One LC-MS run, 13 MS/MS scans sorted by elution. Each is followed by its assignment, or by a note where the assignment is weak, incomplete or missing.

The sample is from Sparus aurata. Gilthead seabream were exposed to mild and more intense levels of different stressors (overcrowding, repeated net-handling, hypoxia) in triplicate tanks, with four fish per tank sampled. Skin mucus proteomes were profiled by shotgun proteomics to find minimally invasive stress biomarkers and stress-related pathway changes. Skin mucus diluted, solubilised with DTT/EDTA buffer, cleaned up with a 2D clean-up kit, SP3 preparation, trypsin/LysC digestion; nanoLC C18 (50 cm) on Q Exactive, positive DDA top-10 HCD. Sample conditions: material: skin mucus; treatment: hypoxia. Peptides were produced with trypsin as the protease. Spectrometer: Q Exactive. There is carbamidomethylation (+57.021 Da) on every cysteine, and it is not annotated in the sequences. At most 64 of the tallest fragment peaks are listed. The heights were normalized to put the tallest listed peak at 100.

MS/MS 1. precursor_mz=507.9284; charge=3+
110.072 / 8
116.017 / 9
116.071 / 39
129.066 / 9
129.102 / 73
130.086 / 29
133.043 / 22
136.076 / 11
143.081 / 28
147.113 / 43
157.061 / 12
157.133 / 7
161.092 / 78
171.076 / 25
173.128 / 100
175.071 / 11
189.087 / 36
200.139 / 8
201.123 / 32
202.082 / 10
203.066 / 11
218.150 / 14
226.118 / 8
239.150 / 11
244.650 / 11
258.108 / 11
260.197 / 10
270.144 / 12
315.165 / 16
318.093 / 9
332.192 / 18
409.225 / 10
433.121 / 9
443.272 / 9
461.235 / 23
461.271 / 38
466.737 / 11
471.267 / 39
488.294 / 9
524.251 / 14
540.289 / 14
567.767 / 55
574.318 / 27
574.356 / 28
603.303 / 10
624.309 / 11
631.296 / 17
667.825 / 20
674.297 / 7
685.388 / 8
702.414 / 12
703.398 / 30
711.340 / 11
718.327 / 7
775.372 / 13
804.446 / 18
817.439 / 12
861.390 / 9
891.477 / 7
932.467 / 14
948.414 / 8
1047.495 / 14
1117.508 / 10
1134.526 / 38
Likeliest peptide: VRSQCSTEISNLK [99%]
Explained intensity: 33%; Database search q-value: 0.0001
Annotated peaks:
147.113 y(1)
260.197 y(2)
461.271 y(4)
574.356 y(5)
703.398 y(6)
804.446 y(7)
891.477 y(8)
471.267 b(4)
631.296 b(5)
718.327 b(6)
948.414 b(8)
129.102 y(1)-H2O
130.086 y(1)-NH3
685.388 y(6)-H2O
239.150 b(2)-NH3
443.272 a(4)
603.303 a(5)
315.165 int ISN
133.043 immonium C(cam)
Probably co-isolated: TSSLSDDDKLENAK [z=3] - b(2) 189.087, y(2) 218.150, y(3) 332.192, y(4) 461.235, y(5) 574.318, y(6) 702.414, y(7) 817.439, y(8) 932.467, y(9) 1047.495, y(10) 1134.526

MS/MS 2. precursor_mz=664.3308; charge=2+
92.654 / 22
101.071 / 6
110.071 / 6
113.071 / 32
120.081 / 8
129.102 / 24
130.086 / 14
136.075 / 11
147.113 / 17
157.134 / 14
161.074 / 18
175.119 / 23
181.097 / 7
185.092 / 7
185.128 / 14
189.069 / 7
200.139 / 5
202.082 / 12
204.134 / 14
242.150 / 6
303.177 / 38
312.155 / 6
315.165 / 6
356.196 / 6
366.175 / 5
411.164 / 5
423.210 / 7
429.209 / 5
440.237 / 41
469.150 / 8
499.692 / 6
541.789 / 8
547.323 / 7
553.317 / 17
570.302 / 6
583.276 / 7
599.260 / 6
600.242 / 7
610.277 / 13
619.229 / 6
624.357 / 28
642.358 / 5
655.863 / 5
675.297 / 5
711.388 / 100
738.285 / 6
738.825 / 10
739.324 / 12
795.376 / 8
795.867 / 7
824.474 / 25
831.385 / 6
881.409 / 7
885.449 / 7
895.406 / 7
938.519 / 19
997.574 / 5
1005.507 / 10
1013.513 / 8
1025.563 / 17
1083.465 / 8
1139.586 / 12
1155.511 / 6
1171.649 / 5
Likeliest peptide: GMGGSNLSAIHQR [99%]
Explained intensity: 53%; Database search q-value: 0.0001
Annotated peaks:
175.119 y(1)
303.177 y(2)
440.237 y(3)
553.317 y(4)
624.357 y(5)
711.388 y(6)
356.196 y(6)++
824.474 y(7)
938.519 y(8)
541.789 y(10)++
1139.586 y(11)
570.302 y(11)++
189.069 b(2)
423.210 y(3)-NH3
599.260 b(7)-H2O
600.242 b(7)-NH3
161.074 a(2)
157.134 int AI-CO
185.128 int AI
202.082 int SN
315.165 int SNL
101.071 immonium Q
110.071 immonium H

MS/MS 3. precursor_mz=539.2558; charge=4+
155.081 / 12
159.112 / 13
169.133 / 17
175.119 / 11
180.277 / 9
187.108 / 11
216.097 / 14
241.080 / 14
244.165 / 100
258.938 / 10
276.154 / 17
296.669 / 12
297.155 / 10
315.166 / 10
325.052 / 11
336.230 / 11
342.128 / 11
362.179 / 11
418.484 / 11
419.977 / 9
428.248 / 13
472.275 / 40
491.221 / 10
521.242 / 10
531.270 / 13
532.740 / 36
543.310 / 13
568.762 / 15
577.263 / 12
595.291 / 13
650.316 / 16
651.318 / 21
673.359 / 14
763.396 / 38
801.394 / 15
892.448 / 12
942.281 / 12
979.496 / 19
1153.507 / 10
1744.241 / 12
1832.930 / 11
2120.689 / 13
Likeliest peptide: SRHDVQEETAAEEEAPVEK [90%]
Explained intensity: 26%; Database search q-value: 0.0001
Annotated peaks:
276.154 y(2)
472.275 y(4)
543.310 y(5)
801.394 y(7)
595.291 b(5)
362.179 b(6)++
491.221 b(8)++
1153.507 b(10)
577.263 b(10)++
532.740 b(9)-H2O++
Probably co-isolated: VSQLYQDPK [z=2] - b(2) 187.108, y(2) 244.165, b(3) 315.166, b(4) 428.248, y(5) 650.316, y(6) 763.396

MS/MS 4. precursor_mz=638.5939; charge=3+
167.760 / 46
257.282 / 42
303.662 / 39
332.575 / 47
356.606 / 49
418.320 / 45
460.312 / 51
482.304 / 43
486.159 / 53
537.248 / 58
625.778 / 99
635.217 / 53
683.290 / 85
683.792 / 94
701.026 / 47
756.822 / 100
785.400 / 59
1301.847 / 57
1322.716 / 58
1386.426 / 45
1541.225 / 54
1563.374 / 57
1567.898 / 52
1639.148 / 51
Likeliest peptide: DGNDFDCQCPPGYRGR [60%]
Annotated peaks:
625.778 y(10)++
683.290 y(11)++
756.822 y(12)++
785.400 y(7)-NH3
537.248 y(9)-NH3++
683.792 y(11)++ M+1

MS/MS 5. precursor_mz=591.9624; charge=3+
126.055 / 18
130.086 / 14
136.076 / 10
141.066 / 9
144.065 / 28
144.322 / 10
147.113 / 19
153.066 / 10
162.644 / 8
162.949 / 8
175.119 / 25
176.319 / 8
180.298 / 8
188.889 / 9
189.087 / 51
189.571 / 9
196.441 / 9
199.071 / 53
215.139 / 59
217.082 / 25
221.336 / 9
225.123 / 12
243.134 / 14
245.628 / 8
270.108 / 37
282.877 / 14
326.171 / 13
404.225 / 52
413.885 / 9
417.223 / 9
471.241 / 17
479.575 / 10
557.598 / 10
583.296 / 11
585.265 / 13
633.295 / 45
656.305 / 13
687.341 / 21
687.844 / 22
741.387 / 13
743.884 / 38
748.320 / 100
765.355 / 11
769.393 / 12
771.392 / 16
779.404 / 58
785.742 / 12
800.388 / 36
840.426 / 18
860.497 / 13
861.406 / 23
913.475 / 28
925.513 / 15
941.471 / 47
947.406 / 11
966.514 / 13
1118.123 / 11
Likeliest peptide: DTAIERNLIDNDTQR [99%]
Explained intensity: 58%; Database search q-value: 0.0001
Annotated peaks:
175.119 y(1)
404.225 y(3)
633.295 y(5)
748.320 y(6)
861.406 y(7)
687.341 y(11)++
743.884 y(12)++
779.404 y(13)++
217.082 b(2)
800.388 b(7)
913.475 b(8)
199.071 b(2)-H2O
270.108 b(3)-H2O
189.087 a(2)
215.139 int IE-CO
225.123 int IE-H2O
243.134 int IE
687.844 y(11)++ M+1

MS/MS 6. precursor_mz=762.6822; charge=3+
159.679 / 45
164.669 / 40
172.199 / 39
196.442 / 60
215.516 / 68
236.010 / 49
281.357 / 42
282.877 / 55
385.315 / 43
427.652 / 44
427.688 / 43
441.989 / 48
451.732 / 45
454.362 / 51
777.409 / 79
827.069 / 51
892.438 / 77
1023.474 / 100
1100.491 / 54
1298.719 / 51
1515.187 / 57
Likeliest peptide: LARADQEDNSYMDSSEIVSR [60%]
Annotated peaks:
777.409 y(7)
892.438 y(8)
1023.474 y(9)
1100.491 b(10)

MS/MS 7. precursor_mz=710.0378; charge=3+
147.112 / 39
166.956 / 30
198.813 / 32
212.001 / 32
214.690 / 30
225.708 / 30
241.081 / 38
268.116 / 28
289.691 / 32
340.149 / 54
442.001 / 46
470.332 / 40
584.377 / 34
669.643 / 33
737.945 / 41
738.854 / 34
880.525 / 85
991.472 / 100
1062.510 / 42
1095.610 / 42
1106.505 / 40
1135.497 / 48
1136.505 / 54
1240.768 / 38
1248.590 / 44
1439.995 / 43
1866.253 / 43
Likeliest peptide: FQEERQSTELPAQNPILK [90%]
Explained intensity: 30%; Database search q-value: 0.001
Annotated peaks:
147.112 y(1)
470.332 y(4)
584.377 y(5)
880.525 y(8)
1135.497 b(9)
1248.590 b(10)
1136.505 b(9) M+1

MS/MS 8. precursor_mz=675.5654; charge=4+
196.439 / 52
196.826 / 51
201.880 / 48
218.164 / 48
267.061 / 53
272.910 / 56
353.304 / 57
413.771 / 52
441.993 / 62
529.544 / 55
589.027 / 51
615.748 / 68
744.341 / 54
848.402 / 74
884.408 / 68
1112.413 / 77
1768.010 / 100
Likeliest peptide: ELREGSPDSPATDVFSYSEEAEKR [60%]
Annotated peaks:
848.402 y(7)
884.408 b(8)
744.341 y(6)-NH3

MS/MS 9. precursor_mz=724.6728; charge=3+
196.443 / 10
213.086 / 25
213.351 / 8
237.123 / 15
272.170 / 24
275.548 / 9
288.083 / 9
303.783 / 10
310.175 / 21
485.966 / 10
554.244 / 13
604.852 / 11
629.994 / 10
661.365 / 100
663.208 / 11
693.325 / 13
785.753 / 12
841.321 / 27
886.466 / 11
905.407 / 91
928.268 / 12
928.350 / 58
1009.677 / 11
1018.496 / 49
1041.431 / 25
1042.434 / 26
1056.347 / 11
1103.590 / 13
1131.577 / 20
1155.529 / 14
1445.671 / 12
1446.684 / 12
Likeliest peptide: TRFGGSSPDIILSGDDEDYK [90%]
Explained intensity: 53%; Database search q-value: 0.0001
Annotated peaks:
310.175 y(2)
554.244 y(4)
841.321 y(7)
928.350 y(8)
1041.431 y(9)
693.325 b(7)
905.407 b(9)
1018.496 b(10)
1131.577 b(11)
213.086 int PD
288.083 int GDD
1042.434 y(9) M+1

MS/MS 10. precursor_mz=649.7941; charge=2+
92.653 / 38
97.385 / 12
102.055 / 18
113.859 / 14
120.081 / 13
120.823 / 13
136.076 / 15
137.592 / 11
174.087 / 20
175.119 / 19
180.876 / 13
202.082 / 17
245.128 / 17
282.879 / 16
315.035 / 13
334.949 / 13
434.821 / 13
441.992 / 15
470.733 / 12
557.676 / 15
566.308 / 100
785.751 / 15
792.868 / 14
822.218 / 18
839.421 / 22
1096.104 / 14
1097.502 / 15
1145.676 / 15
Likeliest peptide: NSEECIPFFR [90%]
Explained intensity: 42%; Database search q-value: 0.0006
Annotated peaks:
175.119 y(1)
566.308 y(4)
839.421 y(6)
1097.502 y(8)
202.082 b(2)
174.087 a(2)
102.055 immonium E
120.081 immonium F

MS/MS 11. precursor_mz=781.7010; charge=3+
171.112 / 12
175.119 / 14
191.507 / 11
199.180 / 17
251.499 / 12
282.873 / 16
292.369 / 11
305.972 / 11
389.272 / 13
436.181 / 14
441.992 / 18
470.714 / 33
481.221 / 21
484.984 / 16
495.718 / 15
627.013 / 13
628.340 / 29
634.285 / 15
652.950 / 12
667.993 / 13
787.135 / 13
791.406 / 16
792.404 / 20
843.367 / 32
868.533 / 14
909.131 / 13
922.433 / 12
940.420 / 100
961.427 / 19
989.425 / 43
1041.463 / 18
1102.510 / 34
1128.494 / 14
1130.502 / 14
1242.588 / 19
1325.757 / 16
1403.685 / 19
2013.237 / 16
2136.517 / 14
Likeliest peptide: GICGRGECVLISTPPFYECK [90%]
Explained intensity: 44%; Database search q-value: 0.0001
Annotated peaks:
436.181 y(3)
843.367 y(6)
940.420 y(7)
470.714 y(7)++
1041.463 y(8)
1128.494 y(9)
171.112 b(2)
989.425 b(9)
1102.510 b(10)
961.427 a(9)
634.285 int PPFYE

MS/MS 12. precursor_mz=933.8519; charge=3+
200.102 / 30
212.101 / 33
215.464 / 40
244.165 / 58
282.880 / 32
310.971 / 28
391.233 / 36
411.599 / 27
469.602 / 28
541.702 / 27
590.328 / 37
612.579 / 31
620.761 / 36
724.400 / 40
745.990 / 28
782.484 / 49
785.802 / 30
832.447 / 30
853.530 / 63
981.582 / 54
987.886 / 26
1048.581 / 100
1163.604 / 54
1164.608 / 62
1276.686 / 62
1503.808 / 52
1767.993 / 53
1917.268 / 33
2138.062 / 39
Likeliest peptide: TGLRLLQAQESVGGILDPNLSVFFPK [90%]
Explained intensity: 60%; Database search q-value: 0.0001
Annotated peaks:
244.165 y(2)
391.233 y(3)
724.400 y(6)
1048.581 y(9)
1163.604 y(10)
1276.686 y(11)
1503.808 y(14)
782.484 b(7)
853.530 b(8)
981.582 b(9)
590.328 b(11)-H2O++
200.102 int QA
212.101 int PN
1164.608 y(10) M+1

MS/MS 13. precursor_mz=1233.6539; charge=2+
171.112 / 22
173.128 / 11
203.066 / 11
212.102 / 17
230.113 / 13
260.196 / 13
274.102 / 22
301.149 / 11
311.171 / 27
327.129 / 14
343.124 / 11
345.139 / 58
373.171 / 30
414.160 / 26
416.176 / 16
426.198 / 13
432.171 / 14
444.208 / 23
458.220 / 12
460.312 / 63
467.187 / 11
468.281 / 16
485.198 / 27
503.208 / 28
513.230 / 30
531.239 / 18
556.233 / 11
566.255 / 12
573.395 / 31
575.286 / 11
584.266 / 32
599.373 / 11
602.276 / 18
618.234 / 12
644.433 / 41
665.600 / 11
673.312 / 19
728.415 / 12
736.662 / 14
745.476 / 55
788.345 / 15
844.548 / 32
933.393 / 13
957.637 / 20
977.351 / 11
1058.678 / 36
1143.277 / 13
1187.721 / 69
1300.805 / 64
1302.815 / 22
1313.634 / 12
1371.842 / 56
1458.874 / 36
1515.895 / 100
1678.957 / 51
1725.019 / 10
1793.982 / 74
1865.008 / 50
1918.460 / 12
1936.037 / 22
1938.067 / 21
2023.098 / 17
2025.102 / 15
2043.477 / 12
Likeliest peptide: AVSDASAADYGSAIETLVTAISLIK [99%]
Explained intensity: 72%; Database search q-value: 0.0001
Annotated peaks:
260.196 y(2)
460.312 y(4)
573.395 y(5)
644.433 y(6)
745.476 y(7)
844.548 y(8)
957.637 y(9)
1058.678 y(10)
1187.721 y(11)
1300.805 y(12)
1371.842 y(13)
1458.874 y(14)
1515.895 y(15)
1678.957 y(16)
1793.982 y(17)
1865.008 y(18)
2023.098 y(20)
171.112 b(2)
373.171 b(4)
444.208 b(5)
531.239 b(6)
602.276 b(7)
673.312 b(8)
788.345 b(9)
426.198 b(5)-H2O
513.230 b(6)-H2O
584.266 b(7)-H2O
933.393 b(10)-H2O
203.066 int SD
212.102 int ASA-H2O
230.113 int ASA
274.102 int SDA
301.149 int ASAA
345.139 int DASA